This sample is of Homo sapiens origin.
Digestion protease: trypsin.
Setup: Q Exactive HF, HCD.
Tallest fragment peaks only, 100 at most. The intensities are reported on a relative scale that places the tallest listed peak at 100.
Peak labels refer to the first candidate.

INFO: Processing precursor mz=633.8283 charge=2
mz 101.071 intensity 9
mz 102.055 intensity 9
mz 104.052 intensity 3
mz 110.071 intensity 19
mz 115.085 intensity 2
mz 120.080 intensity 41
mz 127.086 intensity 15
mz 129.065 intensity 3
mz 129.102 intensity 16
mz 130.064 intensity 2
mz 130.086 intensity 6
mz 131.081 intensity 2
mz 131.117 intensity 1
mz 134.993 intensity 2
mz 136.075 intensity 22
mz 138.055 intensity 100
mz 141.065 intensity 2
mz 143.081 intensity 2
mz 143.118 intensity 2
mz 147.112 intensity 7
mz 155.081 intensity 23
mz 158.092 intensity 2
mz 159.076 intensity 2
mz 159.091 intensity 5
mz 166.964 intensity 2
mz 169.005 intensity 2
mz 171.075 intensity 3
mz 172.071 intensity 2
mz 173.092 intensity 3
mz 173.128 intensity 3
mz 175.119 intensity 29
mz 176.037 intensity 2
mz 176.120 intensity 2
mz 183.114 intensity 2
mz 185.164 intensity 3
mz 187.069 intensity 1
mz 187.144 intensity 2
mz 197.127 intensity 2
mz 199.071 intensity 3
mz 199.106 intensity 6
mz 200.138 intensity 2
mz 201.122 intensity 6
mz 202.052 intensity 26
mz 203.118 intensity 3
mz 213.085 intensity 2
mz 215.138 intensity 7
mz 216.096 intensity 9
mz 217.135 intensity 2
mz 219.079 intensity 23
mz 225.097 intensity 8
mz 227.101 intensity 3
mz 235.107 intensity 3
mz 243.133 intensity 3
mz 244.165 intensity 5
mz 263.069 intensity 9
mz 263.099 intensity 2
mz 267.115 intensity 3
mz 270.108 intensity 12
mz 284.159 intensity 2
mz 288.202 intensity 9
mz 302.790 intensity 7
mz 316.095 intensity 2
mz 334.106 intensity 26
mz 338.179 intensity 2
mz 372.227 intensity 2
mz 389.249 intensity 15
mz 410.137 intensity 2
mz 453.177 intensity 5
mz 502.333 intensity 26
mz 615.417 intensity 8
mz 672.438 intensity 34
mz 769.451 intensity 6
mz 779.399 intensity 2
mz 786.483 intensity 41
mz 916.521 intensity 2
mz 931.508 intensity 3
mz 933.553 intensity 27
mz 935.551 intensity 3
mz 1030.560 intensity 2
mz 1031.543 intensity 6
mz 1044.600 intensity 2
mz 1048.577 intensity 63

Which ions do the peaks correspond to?
175.119 y1 +R, 288.202 y2 +I, 389.249 y3 +T, 502.333 y4 +L, 615.417 y5 +I, 672.438 y6 +G, 786.483 y7 +N, 933.553 y8 +F, 1048.577 y9 +D, 219.079 b2 +AM(ox), 334.106 b3 +D, 158.092 y1-NH3, 372.227 y3-NH3, 769.451 y7-NH3, 916.521 y8-NH3, 1030.560 y9-H2O, 1031.543 y9-NH3, 155.081 b2-CH4SO, 270.108 b3-CH4SO, 316.095 b3-H2O, 172.071 internal NG, 187.144 internal LT-CO, 197.127 internal LT-H2O, 215.138 internal LT, 263.069 internal M(ox)D, 410.137 internal M(ox)DF, 104.052 Imm-M, 120.080 Imm-F, 176.120 y1 13C

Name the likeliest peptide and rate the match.
AM(ox)DFNGILTIR
Conf.: confident

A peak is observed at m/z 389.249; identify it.
The peak at m/z 389.249 comes from y3, that is, the last 3 residues (TIR), charge 1+.

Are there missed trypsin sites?
Missed cleavages: none.

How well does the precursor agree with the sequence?
The m/z should be 633.8292 in theory, so the error is -1.4 ppm.